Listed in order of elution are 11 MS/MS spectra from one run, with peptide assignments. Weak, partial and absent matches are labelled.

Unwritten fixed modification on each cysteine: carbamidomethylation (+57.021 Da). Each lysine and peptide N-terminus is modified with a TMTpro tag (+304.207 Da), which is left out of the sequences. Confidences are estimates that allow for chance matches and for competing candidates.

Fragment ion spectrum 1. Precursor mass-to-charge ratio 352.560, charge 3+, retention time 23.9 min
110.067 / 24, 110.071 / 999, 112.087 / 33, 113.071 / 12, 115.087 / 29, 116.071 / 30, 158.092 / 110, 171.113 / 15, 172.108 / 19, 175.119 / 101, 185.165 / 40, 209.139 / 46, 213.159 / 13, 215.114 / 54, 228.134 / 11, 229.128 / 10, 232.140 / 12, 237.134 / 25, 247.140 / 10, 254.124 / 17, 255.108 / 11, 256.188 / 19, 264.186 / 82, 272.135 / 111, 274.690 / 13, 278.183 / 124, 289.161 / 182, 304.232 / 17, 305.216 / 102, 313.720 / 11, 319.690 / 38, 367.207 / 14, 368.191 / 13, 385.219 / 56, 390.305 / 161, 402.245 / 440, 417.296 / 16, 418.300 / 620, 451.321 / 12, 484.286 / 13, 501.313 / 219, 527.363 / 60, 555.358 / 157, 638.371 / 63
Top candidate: LHVLGGR (prob. 90%); alternatively IHVLGGR (prob. 5%)
Mass alone cannot separate the I and L versions.
Assigned peaks for the leading candidate: y1 +R 175.119, y2 +G 232.140, y3 +G 289.161, y4 +L 402.245, y5 +V 501.313, y6 +H 638.371, y6(2+) 319.690, b1 +L 418.300, b2 +H 555.358, b2(2+) 278.183, y1-NH3 158.092, y2-NH3 215.114, y3-NH3 272.135, y4-NH3 385.219, y5-NH3 484.286, a1 390.305, a2 527.363, LG internal 171.113, VL-CO internal 185.165, HV-CO internal 209.139, VL internal 213.159, LGG internal 228.134, HV internal 237.134, H immonium 110.071, R-NH3 immonium 112.087, tag ion 305.216

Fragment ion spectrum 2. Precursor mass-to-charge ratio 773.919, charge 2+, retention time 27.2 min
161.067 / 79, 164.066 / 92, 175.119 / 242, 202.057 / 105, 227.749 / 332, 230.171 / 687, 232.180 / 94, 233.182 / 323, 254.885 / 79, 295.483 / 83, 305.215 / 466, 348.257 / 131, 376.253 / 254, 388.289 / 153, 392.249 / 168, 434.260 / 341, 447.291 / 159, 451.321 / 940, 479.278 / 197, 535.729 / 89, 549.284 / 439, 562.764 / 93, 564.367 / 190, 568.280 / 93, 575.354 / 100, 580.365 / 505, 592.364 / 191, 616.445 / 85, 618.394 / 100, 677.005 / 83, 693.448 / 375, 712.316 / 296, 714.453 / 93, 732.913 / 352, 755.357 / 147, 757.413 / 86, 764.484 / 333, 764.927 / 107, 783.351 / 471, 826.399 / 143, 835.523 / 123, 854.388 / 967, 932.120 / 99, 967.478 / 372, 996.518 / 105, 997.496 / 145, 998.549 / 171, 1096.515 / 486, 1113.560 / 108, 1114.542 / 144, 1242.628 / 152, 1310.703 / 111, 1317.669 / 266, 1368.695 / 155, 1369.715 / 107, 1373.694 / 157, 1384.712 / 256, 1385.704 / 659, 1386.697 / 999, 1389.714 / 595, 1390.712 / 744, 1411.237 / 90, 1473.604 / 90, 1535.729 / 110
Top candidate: EDM(diox)AALEK (prob. 90%)
Assigned peaks: y1 +K 451.321, y2 +E 580.365, y3 +L 693.448, y4 +A 764.484, y5 +A 835.523, y6 +M(diox) 998.549, b1 +E 434.260, b2 +D 549.284, b3 +M(diox) 712.316, b4 +A 783.351, b5 +A 854.388, b6 +L 967.478, b7 +E 1096.515, a4 755.357, a5 826.399, tag ion 305.215

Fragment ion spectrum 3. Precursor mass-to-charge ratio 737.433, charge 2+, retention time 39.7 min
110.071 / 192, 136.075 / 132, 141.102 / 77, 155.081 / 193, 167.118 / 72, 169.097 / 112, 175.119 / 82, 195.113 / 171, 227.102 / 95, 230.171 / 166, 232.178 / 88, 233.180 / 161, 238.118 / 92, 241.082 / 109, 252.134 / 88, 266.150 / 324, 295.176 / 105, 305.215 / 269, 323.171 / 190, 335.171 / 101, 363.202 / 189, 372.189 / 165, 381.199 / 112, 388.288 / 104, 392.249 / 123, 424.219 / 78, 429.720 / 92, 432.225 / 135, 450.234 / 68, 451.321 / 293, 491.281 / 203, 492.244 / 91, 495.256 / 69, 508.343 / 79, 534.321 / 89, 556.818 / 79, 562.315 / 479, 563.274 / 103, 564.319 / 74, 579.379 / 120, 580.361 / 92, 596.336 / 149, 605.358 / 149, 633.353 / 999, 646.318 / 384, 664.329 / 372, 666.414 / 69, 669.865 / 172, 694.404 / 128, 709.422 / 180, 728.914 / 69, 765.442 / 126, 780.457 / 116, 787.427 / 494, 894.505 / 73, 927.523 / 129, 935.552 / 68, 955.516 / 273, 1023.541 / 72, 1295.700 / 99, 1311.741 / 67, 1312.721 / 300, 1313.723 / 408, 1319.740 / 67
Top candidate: SFGLANEK (prob. 90%)
Assigned peaks: y1 +K 451.321, y2 +E 580.361, y3 +N 694.404, y4 +A 765.442, y6 +GL 935.552, b1 +S 392.249, b3 +FG 596.336, b4 +L 709.422, b5 +A 780.457, b6 +N 894.505, b7 +E 1023.541, parent-NH3(2+) 728.914, tag ion 305.215

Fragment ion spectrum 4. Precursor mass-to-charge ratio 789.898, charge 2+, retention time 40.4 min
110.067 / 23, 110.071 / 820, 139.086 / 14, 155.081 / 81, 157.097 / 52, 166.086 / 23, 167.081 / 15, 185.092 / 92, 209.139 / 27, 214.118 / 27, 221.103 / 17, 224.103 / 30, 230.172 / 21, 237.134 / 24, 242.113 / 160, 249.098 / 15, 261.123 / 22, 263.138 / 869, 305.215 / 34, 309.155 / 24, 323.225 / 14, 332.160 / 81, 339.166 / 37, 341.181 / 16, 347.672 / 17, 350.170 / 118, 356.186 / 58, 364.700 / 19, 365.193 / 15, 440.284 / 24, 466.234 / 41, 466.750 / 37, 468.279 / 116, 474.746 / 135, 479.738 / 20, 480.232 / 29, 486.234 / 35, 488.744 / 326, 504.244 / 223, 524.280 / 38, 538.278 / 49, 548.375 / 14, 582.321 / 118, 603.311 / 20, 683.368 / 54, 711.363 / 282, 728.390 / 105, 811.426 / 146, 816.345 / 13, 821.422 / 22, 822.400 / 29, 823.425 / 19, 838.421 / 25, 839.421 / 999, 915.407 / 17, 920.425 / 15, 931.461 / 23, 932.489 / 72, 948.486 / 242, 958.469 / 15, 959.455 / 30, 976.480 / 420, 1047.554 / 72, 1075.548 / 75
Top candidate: YNEQHVPGSPF (prob. 99%)
Assigned peaks: y1 +F 166.086, y2 +P 263.138, y3 +S 350.170, y5 +PG 504.244, y6 +V 603.311, b1 +Y 468.279, b2 +N 582.321, b3 +E 711.363, b4 +Q 839.421, b5 +H 976.480, b5(2+) 488.744, b6 +V 1075.548, b6(2+) 538.278, y3-H2O 332.160, y5-H2O 486.234, b4-NH3 822.400, b5-H2O 958.469, b5-NH3 959.455, b5-H2O(2+) 479.738, b5-NH3(2+) 480.232, a1 440.284, a3 683.368, a4 811.426, a5 948.486, a6 1047.554, PG internal 155.081, SP-CO internal 157.097, SP-H2O internal 167.081, SP internal 185.092, HV-CO internal 209.139, PGS-H2O internal 224.103, HV internal 237.134, PGS internal 242.113, PGSP internal 339.166, VPGS internal 341.181, QHV internal 365.193, H immonium 110.071, tag ion 305.215

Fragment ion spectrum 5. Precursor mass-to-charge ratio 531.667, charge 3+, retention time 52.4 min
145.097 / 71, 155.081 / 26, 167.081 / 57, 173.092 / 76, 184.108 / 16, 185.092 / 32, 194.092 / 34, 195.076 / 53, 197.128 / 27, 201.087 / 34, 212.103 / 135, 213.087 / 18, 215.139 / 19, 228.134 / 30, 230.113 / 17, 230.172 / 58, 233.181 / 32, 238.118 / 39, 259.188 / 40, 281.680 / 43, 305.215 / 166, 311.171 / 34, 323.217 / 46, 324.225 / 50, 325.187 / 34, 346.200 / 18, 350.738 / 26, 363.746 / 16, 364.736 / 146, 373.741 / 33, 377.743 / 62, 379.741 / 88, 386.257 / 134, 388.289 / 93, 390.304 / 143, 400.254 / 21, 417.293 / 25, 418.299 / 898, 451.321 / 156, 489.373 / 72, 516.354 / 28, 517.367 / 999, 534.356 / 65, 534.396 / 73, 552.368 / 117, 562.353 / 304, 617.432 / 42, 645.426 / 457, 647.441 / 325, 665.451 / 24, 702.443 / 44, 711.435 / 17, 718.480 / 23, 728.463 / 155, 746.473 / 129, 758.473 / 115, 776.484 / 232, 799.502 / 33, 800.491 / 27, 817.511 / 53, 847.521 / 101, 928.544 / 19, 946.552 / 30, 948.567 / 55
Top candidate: LVQTAELT(-h2o)K (prob. 75%); alternatively LVQTAE(-h2o)LTK (prob. 5%)
The doubt is over which residue is modified.
Assigned peaks for the leading candidate: y1 +K 451.321, y2 +T(-h2o) 534.356, y3 +L 647.441, y3(2+) 324.225, y4 +E 776.484, y5 +A 847.521, y6 +T 948.567, b1 +L 418.299, b2 +V 517.367, b3 +Q 645.426, b4 +T 746.473, b5 +A 817.511, b6 +E 946.552, y4-H2O 758.473, y4-H2O(2+) 379.741, b4-H2O 728.463, b5-H2O 799.502, b5-NH3 800.491, b6-H2O 928.544, a1 390.304, a2 489.373, a3 617.432, a4 718.480, TA-CO internal 145.097, TA-H2O internal 155.081, TA internal 173.092, LT(-h2o) internal 197.128, AE internal 201.087, QT-H2O internal 212.103, VQ internal 228.134, QT internal 230.113, tag ion 305.215

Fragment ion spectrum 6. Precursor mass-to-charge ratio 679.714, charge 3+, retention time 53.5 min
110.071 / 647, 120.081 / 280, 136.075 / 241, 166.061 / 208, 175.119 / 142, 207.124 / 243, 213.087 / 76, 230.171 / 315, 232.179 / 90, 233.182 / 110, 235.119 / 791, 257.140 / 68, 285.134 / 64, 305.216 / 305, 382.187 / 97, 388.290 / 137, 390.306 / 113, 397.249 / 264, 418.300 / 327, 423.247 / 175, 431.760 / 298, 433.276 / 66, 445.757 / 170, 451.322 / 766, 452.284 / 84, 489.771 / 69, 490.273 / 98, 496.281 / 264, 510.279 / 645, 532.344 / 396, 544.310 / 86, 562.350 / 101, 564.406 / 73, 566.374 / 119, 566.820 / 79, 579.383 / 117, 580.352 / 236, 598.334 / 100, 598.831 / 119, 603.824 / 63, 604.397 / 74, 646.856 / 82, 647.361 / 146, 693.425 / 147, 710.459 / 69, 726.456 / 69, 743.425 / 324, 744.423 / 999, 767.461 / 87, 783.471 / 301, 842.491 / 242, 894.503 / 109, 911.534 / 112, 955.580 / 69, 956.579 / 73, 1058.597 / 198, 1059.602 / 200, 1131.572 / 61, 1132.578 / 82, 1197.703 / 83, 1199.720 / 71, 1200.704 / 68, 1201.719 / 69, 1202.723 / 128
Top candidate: LNPDPHFQGFQK picked at isotope +1 (prob. 99%)
Assigned peaks: y1 +K 451.322, y2 +Q 579.383, y3 +F 726.456, y4 +G 783.471, y5 +Q 911.534, y6 +F 1058.597, y7(2+) +H 598.334, y8(2+) +P 646.856, b1 +L 418.300, b2 +N 532.344, b4 +PD 744.423, b6(2+) +PH 489.771, y2-NH3 562.350, y5-NH3 894.503, a1 390.306, PHF internal 382.187, H immonium 110.071, F immonium 120.081, tag ion 305.216, b6(2+) iso1 490.273, y7(2+) iso1 598.831, y8(2+) iso1 647.361, y6 iso1 1059.602

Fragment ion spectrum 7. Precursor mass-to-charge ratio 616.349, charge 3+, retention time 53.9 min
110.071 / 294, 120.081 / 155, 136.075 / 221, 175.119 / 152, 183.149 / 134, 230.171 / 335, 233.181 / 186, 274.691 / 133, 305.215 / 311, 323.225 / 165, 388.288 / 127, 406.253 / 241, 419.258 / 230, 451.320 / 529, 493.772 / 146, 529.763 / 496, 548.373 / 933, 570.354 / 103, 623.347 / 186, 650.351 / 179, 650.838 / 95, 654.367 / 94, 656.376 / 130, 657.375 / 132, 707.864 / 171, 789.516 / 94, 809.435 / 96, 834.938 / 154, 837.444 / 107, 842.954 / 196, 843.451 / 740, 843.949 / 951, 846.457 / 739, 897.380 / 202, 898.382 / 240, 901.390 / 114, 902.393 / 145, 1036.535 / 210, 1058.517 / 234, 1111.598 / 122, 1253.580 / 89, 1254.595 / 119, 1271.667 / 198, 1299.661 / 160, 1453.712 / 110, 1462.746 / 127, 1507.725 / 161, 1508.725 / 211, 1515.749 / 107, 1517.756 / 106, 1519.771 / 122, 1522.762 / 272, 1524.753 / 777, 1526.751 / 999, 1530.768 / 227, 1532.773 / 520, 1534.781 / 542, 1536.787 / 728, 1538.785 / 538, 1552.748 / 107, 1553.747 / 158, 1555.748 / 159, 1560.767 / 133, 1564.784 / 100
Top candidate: NFGIGQDIQPK with a sodium ion in place of a proton (+21.982 Da) (unlocalised) (prob. 90%)
Assigned peaks: y1 +K 451.320, y2 +P 548.373, y2(2+) 274.691, y4 +IQ 789.516, y7 +GQD(na) 1111.598, b1 +N 419.258, b3 +FG 623.347, b7 1058.517, b9 +IQ 1299.661, a9 1271.667, F immonium 120.081, tag ion 305.215

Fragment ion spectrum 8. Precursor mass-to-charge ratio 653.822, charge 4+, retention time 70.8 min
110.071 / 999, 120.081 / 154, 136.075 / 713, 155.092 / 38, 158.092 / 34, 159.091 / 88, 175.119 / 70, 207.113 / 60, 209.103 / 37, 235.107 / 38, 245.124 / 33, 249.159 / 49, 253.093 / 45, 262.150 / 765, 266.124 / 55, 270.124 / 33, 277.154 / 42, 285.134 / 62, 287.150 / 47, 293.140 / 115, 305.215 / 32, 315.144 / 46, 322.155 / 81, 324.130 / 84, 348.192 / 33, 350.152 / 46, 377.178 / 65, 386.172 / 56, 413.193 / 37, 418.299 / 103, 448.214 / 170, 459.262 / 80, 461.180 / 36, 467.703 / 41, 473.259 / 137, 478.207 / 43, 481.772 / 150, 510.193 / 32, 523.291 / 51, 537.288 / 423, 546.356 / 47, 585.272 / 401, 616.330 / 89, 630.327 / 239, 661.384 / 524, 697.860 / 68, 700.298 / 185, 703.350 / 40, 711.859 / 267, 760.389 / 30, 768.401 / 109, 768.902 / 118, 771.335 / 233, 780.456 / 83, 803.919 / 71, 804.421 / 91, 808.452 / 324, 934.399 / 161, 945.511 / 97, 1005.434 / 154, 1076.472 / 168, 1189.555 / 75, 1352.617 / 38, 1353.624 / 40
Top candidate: LQDFHQWYLAAYADHADSR picked at isotope +1 (prob. 99%)
Assigned peaks: y1 +R 175.119, y2 +S 262.150, y3 +D 377.178, y4 +A 448.214, y5 +H 585.272, y5(2+) 293.140, y6 +D 700.298, y7 +A 771.335, y7(2+) 386.172, y8 +Y 934.399, y8(2+) 467.703, y9 +A 1005.434, y10 +A 1076.472, y11 +L 1189.555, y12 +Y 1352.617, b1 +L 418.299, b2 +Q 546.356, b3 +D 661.384, b4 +F 808.452, b5 +H 945.511, b5(2+) 473.259, b6(2+) +Q 537.288, b7(2+) +W 630.327, b8(2+) +Y 711.859, b9(2+) +L 768.401, b10(2+) +A 803.919, y1-NH3 158.092, y2-NH3 245.124, b8-NH3(2+) 703.350, a4 780.456, AY-CO internal 207.113, HA internal 209.103, AY internal 235.107, YL-CO internal 249.159, DH internal 253.093, HQ internal 266.124, YL internal 277.154, FH internal 285.134, QW-CO internal 287.150, QW internal 315.144, WY-CO internal 322.155, ADH internal 324.130, YLA internal 348.192, WY internal 350.152, FHQ internal 413.193, QWY internal 478.207, H immonium 110.071, F immonium 120.081, Y immonium 136.075, W immonium 159.091, tag ion 305.215, b9(2+) iso1 768.902, b10(2+) iso1 804.421, y12 iso1 1353.624

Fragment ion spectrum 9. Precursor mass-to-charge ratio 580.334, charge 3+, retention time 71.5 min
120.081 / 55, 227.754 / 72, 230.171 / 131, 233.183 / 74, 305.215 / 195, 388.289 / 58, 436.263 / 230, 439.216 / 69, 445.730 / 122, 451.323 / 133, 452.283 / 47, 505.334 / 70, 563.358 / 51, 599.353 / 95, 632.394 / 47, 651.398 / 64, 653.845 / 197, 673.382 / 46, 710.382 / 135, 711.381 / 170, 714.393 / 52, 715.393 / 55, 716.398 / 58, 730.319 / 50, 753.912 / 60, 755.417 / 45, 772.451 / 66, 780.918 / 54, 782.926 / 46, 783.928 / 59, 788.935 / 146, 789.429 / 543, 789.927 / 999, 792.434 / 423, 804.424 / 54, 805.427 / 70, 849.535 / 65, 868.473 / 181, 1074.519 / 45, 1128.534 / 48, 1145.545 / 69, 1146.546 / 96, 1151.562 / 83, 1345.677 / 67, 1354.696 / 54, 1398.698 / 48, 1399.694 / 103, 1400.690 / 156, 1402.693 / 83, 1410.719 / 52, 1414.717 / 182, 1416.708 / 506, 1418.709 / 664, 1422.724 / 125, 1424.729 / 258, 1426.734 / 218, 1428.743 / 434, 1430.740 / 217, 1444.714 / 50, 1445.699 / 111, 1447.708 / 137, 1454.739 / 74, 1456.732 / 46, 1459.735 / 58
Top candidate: SLFTDVVAEK plus a sodium ion in place of a proton (+21.982 Da), site not determined (prob. 40%)
Assigned peaks: y1 +K 451.323, y3 +AE(na) 673.382, y4 +V 772.451, y5(2+) +V 436.263, b2 +SL 505.334, b5 +FTD 868.473, y4-NH3 755.417, F immonium 120.081, tag ion 305.215

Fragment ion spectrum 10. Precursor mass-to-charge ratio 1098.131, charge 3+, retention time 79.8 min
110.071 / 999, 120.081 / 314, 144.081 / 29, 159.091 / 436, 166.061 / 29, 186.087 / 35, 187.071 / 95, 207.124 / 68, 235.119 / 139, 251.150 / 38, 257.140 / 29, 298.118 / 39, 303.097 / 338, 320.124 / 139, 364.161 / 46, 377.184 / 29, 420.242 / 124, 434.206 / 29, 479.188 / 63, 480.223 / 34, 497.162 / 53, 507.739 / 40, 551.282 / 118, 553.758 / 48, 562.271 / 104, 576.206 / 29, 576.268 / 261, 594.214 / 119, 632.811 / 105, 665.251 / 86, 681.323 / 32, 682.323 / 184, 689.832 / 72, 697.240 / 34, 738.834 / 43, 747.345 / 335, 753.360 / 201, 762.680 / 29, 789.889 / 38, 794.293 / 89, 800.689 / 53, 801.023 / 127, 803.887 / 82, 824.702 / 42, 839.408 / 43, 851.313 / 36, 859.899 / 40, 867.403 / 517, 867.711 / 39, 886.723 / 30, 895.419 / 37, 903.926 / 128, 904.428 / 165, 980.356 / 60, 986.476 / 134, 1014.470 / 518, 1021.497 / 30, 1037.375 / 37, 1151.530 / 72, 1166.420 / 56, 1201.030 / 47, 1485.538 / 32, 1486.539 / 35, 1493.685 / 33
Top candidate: DMMANFHLNDLEAPHEDDAEGEGEWD picked at isotope +1 (prob. 99%)
Assigned peaks: y2 +WD 320.124, y13 1485.538, b1 +D 420.242, b2 +M 551.282, b3 +M 682.323, b4 +A 753.360, b5 +N 867.403, b6 +F 1014.470, b7 +H 1151.530, b7(2+) 576.268, b8(2+) +L 632.811, b9(2+) +N 689.832, b10 +D 1493.685, b10(2+) 747.345, b11(2+) +L 803.887, b13(2+) +EA 903.926, b9-NH3(2+) 681.323, b10-NH3(2+) 738.834, b12-NH3(2+) 859.899, b13-NH3(2+) 895.419, a5 839.408, a6 986.476, AN internal 186.087, DA internal 187.071, PH-CO internal 207.124, PH internal 235.119, HL internal 251.150, PHE internal 364.161, PHED internal 479.188, HLND internal 480.223, HEDD internal 497.162, PHEDD internal 594.214, PHEDDA internal 665.251, H immonium 110.071, F immonium 120.081, W immonium 159.091, b13(2+) iso1 904.428, y13 iso1 1486.539

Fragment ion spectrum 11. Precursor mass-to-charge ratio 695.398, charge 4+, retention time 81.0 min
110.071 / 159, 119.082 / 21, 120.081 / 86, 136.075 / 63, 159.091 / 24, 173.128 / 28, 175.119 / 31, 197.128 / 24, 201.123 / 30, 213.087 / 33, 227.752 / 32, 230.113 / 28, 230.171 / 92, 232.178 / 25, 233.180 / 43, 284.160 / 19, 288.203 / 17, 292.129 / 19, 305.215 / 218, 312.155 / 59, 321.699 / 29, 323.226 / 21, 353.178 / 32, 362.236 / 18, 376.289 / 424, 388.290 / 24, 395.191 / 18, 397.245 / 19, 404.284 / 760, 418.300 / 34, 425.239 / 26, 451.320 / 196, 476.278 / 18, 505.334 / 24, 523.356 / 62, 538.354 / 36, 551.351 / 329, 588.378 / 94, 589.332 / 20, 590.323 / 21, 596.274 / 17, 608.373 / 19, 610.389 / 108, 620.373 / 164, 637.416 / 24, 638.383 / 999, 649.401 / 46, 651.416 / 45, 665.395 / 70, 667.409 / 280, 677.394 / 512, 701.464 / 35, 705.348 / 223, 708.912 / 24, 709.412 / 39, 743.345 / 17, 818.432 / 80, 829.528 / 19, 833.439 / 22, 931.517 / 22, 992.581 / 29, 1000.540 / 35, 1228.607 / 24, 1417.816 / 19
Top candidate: GNNDILSITQPDVIYQIHK picked at isotope +2 (prob. 90%)
Assigned peaks: y1 +K 451.320, y2 +H 588.378, y3 +I 701.464, y4 +Q 829.528, y5 +Y 992.581, y9(2+) 708.912, b1 +G 362.236, b2 +N 476.278, b3 +N 590.323, b4 +D 705.348, b5 +I 818.432, b6 +L 931.517, b7-H2O 1000.540, H immonium 110.071, Y immonium 136.075, tag ion 305.215, y9(2+) iso1 709.412

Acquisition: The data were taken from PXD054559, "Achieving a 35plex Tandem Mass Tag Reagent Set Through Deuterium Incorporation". This one is from Homo sapiens. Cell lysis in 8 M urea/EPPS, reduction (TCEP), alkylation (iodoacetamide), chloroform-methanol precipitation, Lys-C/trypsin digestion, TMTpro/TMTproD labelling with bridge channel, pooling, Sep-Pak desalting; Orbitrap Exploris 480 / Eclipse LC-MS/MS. Sample conditions: material: cells. Proteolysis was carried out with trypsin. Fragmentation by HCD.